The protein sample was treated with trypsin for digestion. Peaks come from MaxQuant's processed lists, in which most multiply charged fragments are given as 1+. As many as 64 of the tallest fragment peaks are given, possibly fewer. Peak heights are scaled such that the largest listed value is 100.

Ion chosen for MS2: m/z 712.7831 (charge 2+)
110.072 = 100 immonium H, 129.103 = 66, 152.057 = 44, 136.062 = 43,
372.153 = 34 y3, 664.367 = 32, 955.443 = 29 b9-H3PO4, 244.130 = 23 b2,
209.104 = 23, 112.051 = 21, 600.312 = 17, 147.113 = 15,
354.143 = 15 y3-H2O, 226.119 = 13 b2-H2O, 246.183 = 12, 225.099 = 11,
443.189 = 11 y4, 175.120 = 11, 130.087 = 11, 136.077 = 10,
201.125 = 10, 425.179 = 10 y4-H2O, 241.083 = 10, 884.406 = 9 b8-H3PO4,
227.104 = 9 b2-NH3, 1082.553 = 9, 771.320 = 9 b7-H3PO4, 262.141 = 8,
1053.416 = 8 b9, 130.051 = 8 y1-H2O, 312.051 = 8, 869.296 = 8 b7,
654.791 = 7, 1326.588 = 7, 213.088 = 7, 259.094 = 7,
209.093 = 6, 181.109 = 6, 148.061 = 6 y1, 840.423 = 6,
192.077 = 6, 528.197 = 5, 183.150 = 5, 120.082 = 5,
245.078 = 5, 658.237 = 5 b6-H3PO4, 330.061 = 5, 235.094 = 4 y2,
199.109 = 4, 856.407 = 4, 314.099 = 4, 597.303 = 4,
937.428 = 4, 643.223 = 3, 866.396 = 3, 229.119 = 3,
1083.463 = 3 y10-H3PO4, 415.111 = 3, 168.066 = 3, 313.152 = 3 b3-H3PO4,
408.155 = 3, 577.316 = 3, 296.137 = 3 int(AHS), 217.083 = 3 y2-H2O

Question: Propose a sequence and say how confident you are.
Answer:
#1 KDS[Phospho]DDDLIAHSE | 0.99

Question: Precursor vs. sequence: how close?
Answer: The error is +0.9 ppm relative to the theoretical m/z of 712.7825.